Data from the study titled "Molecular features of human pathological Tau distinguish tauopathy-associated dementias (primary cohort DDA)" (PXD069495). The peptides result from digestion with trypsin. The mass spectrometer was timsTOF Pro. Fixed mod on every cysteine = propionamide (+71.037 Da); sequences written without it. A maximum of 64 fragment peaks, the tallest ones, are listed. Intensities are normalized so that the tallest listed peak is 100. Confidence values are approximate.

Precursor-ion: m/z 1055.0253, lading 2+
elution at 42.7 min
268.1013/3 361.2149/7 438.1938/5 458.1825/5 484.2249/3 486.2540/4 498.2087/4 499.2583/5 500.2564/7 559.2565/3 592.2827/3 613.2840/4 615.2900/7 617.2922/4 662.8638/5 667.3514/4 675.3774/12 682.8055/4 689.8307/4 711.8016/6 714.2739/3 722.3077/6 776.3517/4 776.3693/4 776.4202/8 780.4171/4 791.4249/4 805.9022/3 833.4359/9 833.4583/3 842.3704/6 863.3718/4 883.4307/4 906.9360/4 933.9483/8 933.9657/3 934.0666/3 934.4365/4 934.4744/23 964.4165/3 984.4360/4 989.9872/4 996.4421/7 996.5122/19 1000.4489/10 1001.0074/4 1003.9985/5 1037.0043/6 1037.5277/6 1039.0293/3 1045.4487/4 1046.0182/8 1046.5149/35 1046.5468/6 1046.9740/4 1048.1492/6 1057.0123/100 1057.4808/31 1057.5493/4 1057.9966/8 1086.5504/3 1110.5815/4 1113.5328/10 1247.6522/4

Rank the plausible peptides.
IEAGQYNSHLYGTSVQSVR - 99%

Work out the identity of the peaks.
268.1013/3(?) 361.2149/7(y3) 438.1938/5(?) 458.1825/5(?) 484.2249/3(?) 486.2540/4(?) 498.2087/4(?) 499.2583/5(b5) 500.2564/7(?) 559.2565/3(?) 592.2827/3(?) 613.2840/4(?) 615.2900/7(?) 617.2922/4(?) 662.8638/5(?) 667.3514/4(y12^2) 675.3774/12(y6) 682.8055/4(?) 689.8307/4(?) 711.8016/6(?) 714.2739/3(?) 722.3077/6(?) 776.3517/4(b7) 776.3693/4(?) 776.4202/8(y7) 780.4171/4(?) 791.4249/4(?) 805.9022/3(y14^2) 833.4359/9(?) 833.4583/3(y8) 842.3704/6(?) 863.3718/4(?) 883.4307/4(?) 906.9360/4(?) 933.9483/8(?) 933.9657/3(y17^2) 934.0666/3(?) 934.4365/4(?) 934.4744/23(?) 964.4165/3(?) 984.4360/4(?) 989.9872/4(?) 996.4421/7(?) 996.5122/19(y9) 1000.4489/10(b9) 1001.0074/4(?) 1003.9985/5(?) 1037.0043/6(?) 1037.5277/6(?) 1039.0293/3(?) 1045.4487/4(?) 1046.0182/8(parent-H2O^2) 1046.5149/35(parent-NH3^2) 1046.5468/6(?) 1046.9740/4(?) 1048.1492/6(?) 1057.0123/100(?) 1057.4808/31(?) 1057.5493/4(?) 1057.9966/8(?) 1086.5504/3(?) 1110.5815/4(?) 1113.5328/10(b10) 1247.6522/4(?)

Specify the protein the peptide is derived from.
Disks large homolog 4 (DLG4, P78352), residues 599 to 617.

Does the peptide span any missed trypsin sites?
No site was missed.

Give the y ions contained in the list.
y3, y6, y7, y8, y9, y12, y14 and y17.